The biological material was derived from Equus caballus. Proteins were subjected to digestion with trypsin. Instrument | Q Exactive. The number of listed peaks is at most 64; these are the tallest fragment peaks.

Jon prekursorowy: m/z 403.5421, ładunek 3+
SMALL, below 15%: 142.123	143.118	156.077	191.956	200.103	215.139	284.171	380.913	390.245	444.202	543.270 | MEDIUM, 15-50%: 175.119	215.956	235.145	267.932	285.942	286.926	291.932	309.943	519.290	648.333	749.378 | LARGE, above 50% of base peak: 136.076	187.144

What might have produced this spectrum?
TLSGTTEESKR (secure, 99%)

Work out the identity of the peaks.
| m/z | ion |
|---|---|
| 175.119 | y1 |
| 187.144 | a2 |
| 215.139 | b2 |
| 390.245 | y3 |
| 519.290 | y4 |
| 648.333 | y5 |
| 749.378 | y6 |

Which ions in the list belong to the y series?
y1, y3, y4, y5 and y6.

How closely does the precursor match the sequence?
The m/z calculates to 403.5421, so the error is 0.0 ppm.

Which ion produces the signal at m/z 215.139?
m/z 215.139, ion b2, the first 2 residues (TL), charge 1+.